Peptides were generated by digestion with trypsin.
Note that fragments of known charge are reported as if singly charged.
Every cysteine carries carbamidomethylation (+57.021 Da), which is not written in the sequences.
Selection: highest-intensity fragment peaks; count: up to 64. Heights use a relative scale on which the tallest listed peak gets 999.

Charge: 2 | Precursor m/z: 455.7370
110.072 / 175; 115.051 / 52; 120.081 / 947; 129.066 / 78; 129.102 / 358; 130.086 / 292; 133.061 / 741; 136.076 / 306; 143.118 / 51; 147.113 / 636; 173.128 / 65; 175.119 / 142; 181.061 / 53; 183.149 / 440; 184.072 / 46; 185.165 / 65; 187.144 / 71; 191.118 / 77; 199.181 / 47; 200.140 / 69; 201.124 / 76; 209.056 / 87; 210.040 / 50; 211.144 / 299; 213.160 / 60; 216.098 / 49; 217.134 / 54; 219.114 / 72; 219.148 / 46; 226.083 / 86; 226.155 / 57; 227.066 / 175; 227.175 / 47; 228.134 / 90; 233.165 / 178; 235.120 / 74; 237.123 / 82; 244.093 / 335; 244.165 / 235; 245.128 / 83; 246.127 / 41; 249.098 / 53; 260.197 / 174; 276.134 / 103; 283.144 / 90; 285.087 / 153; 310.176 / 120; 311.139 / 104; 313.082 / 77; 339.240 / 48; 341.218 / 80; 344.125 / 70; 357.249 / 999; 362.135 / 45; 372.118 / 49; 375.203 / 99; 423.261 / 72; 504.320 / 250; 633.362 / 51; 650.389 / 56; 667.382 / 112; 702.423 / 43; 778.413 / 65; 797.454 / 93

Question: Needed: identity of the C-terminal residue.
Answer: Lysine (K)

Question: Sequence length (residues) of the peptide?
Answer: Peptide length = 7 residues.

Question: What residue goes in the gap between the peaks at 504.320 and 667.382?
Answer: Taking the difference yields 163.062, in agreement with tyrosine (Y), residue mass 163.063.

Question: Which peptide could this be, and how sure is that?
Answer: DQYFPLK (firm)

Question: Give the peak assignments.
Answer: y3 = 357.25, Imm-F = 120.08, y1 = 147.11, internal PL-CO = 183.15, y1-H2O = 129.10, b2 = 244.09, Imm-Y = 136.08, internal PL = 211.14, y1-NH3 = 130.09, y4 = 504.32, b2-NH3 = 227.07, y2 = 260.20, y5 = 667.38, internal YF = 311.14, internal YF-CO = 283.14, b2-H2O = 226.08, internal FP = 245.13, y6-NH3 = 778.41, internal FP-CO = 217.13, a2 = 216.10, y3-H2O = 339.24

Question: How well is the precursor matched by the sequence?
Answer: Using the theoretical m/z of 455.7371, one obtains an error of -0.2 ppm.